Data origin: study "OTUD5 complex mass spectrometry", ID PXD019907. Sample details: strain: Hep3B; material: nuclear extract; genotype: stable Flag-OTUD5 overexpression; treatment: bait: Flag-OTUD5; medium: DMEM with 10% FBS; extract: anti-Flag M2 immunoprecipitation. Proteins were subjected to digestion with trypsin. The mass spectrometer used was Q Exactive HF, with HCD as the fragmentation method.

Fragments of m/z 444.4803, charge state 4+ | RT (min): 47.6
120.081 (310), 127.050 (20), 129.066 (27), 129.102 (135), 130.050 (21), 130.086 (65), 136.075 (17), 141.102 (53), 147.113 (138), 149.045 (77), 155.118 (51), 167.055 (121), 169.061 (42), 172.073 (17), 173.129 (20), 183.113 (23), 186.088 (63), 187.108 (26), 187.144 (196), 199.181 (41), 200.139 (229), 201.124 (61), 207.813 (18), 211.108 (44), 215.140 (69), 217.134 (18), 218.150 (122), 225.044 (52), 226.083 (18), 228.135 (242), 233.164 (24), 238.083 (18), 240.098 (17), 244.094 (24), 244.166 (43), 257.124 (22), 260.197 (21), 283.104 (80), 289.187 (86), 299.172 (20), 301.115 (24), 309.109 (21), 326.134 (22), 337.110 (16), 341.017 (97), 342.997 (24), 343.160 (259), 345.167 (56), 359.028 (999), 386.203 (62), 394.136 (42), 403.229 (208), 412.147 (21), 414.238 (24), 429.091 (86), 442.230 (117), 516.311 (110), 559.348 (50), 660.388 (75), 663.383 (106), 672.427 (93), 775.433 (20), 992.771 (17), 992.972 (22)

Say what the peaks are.
Imm-F = 120.081, y1-H2O = 129.102, y1-NH3 = 130.086, y1 = 147.113, int GN = 172.073, int NA = 186.088, a2 = 200.139, y2-NH3 = 201.124, b2-NH3 = 211.108, y2 = 218.150, int NE-H2O = 226.083, b2 = 228.135, int NE = 244.094, int NAA = 257.124, int EGN-H2O = 283.104, y3 = 289.187, int INA = 299.172, int EGN = 301.115, b3-NH3 = 326.134, b3 = 343.160, y4-NH3 = 386.203, y4 = 403.229, a4 = 414.238, b4 = 442.230, y5 = 516.311, y6 = 663.383

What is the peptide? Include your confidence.
NIDVLEGNEQFINAAK, 0.99